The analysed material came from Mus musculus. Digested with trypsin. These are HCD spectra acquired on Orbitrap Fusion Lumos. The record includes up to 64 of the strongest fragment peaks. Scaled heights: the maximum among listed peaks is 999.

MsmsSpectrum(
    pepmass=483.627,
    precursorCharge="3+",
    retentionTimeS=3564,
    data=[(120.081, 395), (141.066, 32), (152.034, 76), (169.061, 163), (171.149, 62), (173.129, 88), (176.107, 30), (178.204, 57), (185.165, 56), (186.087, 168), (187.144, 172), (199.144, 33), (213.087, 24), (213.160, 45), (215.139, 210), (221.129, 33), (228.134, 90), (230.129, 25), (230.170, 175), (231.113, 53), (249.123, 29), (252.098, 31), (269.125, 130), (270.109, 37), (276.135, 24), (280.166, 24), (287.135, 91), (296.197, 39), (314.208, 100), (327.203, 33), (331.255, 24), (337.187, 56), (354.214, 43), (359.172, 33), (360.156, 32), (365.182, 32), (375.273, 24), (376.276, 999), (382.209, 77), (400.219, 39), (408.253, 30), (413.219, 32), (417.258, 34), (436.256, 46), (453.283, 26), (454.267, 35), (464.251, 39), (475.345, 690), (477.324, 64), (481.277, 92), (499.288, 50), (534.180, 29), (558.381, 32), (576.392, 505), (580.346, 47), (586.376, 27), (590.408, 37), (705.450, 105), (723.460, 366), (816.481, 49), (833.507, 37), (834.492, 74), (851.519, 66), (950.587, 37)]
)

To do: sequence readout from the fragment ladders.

Since the precursor at m/z 483.627 has charge 3+, its neutral mass is 1447.859 Da.

Beginning at water plus a proton (19.018), read the y ions from the C-terminus:
y1 376.276: +357.258 = K(+229.16)
y2 475.345: +99.069 = V
y3 576.392: +101.047 = T
y4 723.460: +147.068 = F
y5 851.519: +128.059 = Q
y6 950.587: +99.068 = V
Mass difference, last y ion to MH+: 498.28 = a gap, not read here

b ladder (N-terminus first), start = proton (1.007):
b2 186.087: +185.080 = a gap (could be A + N, or G + Q, in either order)
b3 287.135: +101.048 = T
b4 400.219: +113.084 = L/I
b5 499.288: +99.069 = V

Combined: [gap 185.080]TLVVQFTVK[TMT6plex]. These steps give only the mass of each gap. L = Leu or Ile.

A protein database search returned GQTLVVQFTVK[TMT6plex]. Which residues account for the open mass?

185.080 Da is GQ, whose residues add up to 185.080.
Its calculated mass is 1447.860 Da, and the precursor gives 1447.859.

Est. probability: 99%
Assigned peaks:
- imm(F), 120.081
- b2-NH3, 169.061
- VV-CO internal, 171.149
- LV-CO internal, 185.165
- b2, 186.087
- TL-CO internal, 187.144
- VV internal, 199.144
- LV internal, 213.160
- TL internal, 215.139
- FT-CO internal, 221.129
- VQ internal, 228.134
- whole tag, 230.170
- FT-H2O internal, 231.113
- FT internal, 249.123
- b3-H2O, 269.125
- b3-NH3, 270.109
- QF internal, 276.135
- b3, 287.135
- TLV-H2O internal, 296.197
- TLV internal, 314.208
- VVQ internal, 327.203
- y1, 376.276
- b4-H2O, 382.209
- b4, 400.219
- y5-H2O^2+, 417.258
- y2, 475.345
- b5-H2O, 481.277
- b5, 499.288
- y3-H2O, 558.381
- y3, 576.392
- b6-H2O, 580.346
- y4-H2O, 705.450
- y4, 723.460
- y5-H2O, 833.507
- y5-NH3, 834.492
- y5, 851.519
- y6, 950.587